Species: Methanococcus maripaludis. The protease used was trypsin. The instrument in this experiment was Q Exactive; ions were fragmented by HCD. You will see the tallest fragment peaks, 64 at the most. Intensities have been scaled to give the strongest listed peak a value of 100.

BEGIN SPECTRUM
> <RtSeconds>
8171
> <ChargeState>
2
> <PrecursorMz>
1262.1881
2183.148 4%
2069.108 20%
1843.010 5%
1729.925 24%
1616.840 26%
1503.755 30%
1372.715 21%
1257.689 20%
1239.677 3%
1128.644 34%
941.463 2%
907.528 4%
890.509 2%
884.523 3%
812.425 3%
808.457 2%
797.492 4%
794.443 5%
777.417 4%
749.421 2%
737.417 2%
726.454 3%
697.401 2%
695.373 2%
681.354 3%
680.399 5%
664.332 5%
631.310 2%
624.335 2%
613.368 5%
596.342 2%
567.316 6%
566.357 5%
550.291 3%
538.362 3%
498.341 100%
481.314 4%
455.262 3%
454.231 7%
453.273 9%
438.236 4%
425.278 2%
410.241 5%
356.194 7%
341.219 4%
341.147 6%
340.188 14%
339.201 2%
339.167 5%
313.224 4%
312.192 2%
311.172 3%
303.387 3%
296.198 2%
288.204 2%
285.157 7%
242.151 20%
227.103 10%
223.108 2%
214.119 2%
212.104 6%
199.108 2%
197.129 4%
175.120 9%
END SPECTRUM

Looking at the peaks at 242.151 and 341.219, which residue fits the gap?
Observed difference: 99.068. Matching residue: valine (V). Residue mass: 99.068.

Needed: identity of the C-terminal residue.
Arginine, written R.

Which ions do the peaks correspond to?
y1 (175.12), y2 (288.20), y4 (498.34), y5 (613.37), y6 (726.45), y7 (797.49), y8 (884.52), y10 (1128.64), y11 (1257.69), y12 (1372.72), y13 (1503.76), y14 (1616.84), y15 (1729.93), y16 (1843.01), y18 (2069.11), y19 (2183.15), b3 (242.15), b4 (341.22), b5 (455.26), b7 (681.35), b8 (794.44), b9 (907.53), y4-NH3 (481.31), y5-NH3 (596.34), y11-H2O (1239.68), b5-NH3 (438.24), b7-NH3 (664.33), b8-NH3 (777.42), b9-NH3 (890.51), a4 (313.22), internal PE-CO (199.11), internal NP (212.10), internal VN (214.12), internal PE (227.10), internal AVN (285.16), internal VNP (311.17), internal PEI (340.19), internal NPE (341.15), internal PEIL (453.27), internal NPEI (454.23), internal PEILL (566.36), internal PFSALD (631.31), internal PEILLM (697.40)

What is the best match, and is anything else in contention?
GLAVNPEILLMDEPFSALDPLIR
Confidence: confident, 99%

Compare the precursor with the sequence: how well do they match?
Theoretical m/z = 1262.1800, thus error = +6.4 ppm.

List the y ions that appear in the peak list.
y1, y2, y4, y5, y6, y7, y8, y10, y11, y12, y13, y14, y15, y16, y18 and y19.

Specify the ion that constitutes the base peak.
The peak at m/z 498.341 is y4: the last 4 residues (PLIR), charge 1+.

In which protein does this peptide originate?
Glycine betaine/proline transport system ATP-binding protein (HNP85_000567, A0A8T4CL50), residues 180 to 202; number of other genes with the same peptide: 8.